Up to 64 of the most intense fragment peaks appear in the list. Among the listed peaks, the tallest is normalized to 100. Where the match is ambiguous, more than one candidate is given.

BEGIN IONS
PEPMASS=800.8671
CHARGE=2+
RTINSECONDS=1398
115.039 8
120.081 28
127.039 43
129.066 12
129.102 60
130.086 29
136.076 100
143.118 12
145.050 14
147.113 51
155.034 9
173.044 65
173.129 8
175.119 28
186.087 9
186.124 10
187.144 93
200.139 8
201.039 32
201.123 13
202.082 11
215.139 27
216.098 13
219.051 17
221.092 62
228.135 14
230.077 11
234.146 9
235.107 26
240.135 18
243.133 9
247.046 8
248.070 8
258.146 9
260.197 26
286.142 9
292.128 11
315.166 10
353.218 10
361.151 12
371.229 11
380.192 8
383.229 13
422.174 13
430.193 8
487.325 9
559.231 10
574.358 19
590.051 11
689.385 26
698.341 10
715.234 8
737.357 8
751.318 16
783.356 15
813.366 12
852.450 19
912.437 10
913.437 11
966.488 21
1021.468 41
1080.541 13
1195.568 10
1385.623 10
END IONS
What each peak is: y_1 +K at 147.113, y_2 +L at 260.197, y_4 +NL at 487.325, y_5 +S at 574.358, y_6 +D at 689.385, y_7 +Y at 852.450, y_8 +N at 966.488, y_9 +N at 1080.541, y_10 +D at 1195.568, b_2 +YG at 221.092, b_3 +A at 292.128, y_1-H2O at 129.102, y_1-NH3 at 130.086, int. SNL at 315.166, int. DSNL at 430.193, imm Y at 136.076
Candidates, best first:
1. YGANDNNYDSNLLK	99%
Monoisotopic mass: 1599.7165 Da
Explained intensity: 37%
Bonds covered: 11 of 13
From protein: CX3CL1-binding protein 1 (CBP1, Q8I2D9)
Protein positions: 70-83
Species: Plasmodium falciparum
Precursor neutral mass: 1599.720 Da

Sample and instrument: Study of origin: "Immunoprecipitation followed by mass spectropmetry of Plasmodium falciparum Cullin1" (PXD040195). Material from Plasmodium falciparum 3D7 was analysed. Experimental condition: material: parasite lysate (asexual erythrocytic stages); genotype: GFP-expressing control; treatment: GFP-Trap immunoprecipitation; time: asynchronous culture; medium: RPMI 1640-albumax with human erythrocytes; extract: GFP-Trap eluate, in-gel tryptic digest. Proteolysis: trypsin. The instrument was Q Exactive HF, and the fragmentation method was HCD.